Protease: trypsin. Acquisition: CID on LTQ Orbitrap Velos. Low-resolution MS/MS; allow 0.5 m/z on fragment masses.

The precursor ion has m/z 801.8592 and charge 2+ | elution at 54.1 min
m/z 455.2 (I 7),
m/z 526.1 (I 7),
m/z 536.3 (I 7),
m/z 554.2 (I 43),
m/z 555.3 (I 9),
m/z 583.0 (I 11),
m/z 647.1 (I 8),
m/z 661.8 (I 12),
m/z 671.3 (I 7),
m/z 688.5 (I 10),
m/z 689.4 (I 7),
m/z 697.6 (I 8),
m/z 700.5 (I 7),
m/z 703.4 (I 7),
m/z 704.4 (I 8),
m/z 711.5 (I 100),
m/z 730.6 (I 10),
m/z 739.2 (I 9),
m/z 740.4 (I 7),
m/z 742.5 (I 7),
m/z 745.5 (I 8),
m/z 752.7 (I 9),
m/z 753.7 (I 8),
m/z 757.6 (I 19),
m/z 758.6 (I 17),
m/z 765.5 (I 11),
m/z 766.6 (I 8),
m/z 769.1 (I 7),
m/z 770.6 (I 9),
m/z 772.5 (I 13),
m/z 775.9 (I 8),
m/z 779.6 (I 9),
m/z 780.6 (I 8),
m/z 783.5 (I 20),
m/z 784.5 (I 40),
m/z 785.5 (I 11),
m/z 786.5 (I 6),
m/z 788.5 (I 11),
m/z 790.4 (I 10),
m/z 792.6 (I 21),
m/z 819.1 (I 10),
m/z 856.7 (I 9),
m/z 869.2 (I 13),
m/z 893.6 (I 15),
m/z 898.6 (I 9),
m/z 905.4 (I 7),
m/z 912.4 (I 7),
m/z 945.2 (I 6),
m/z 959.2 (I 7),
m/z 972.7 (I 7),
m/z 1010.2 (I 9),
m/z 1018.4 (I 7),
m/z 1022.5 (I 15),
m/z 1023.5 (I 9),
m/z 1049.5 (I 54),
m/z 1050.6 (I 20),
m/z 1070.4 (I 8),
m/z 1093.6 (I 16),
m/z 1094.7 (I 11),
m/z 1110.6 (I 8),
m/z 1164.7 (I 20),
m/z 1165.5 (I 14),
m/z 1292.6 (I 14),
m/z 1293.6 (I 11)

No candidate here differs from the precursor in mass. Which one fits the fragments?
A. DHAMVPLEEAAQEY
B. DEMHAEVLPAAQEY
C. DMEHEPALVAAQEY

The answer is A, DHAMVPLEEAAQEY.

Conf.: firm, 99%
What each peak is: 1049.5 = y9 | 455.2 = b4 | 554.2 = b5 +V | 893.6 = b8 +PLE | 1022.5 = b9 +E | 1093.6 = b10 +A | 1164.7 = b11 +A | 583.0 = b11^2 | 1292.6 = b12 +Q | 711.5 = b13^2 +E | 536.3 = b5-H2O | 555.3 = b5 M+1 | 1023.5 = b9 M+1 | 1050.6 = y9 M+1 | 1094.7 = b10 M+1 | 1293.6 = b12 M+1